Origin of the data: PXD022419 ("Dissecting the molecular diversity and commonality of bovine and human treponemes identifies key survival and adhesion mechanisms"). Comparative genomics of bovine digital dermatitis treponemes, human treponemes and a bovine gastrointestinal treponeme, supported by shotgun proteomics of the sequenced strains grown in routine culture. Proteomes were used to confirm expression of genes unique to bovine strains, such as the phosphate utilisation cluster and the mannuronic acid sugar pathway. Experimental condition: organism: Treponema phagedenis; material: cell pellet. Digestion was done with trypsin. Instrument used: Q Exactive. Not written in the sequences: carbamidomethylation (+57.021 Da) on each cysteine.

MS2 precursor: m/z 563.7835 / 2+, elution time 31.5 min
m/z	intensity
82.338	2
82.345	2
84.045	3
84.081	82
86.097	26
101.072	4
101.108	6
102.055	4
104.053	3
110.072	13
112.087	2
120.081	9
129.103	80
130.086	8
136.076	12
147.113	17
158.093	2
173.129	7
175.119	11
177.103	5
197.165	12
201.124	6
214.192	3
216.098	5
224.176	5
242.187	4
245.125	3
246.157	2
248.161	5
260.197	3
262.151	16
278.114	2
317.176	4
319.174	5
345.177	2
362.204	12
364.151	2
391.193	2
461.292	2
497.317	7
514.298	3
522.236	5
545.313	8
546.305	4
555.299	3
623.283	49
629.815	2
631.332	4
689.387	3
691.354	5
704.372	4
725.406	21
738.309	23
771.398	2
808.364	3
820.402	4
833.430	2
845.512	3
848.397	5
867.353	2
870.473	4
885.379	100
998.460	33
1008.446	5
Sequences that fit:
1) KIFDTMESR (firm)
Modified residues: none; Mass error: +3.2 ppm; Intensity explained: 56%; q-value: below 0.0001; Source protein: DUF2225 domain-containing protein (FUT82_13535, A0A0B7GZ90); Residues: 99-107; Neutral mass: 1125.552 Da
Peak annotations: 885.379 is y7 | 84.081 is imm K-NH3 | 623.283 is y5 | 998.460 is y8 | 86.097 is imm L/I | 738.309 is y6 | 262.151 is y2 | 175.119 is y1 | 120.081 is imm F | 101.108 is a1 | 224.176 is b2-H2O | 522.236 is y4 | 242.187 is b2 | 102.055 is imm E | 84.045 is imm E-H2O | 245.125 is y2-NH3 | 104.053 is imm M | 214.192 is a2 | 112.087 is imm R-NH3 | 158.093 is y1-NH3 | 364.151 is internal FDT | 391.193 is y3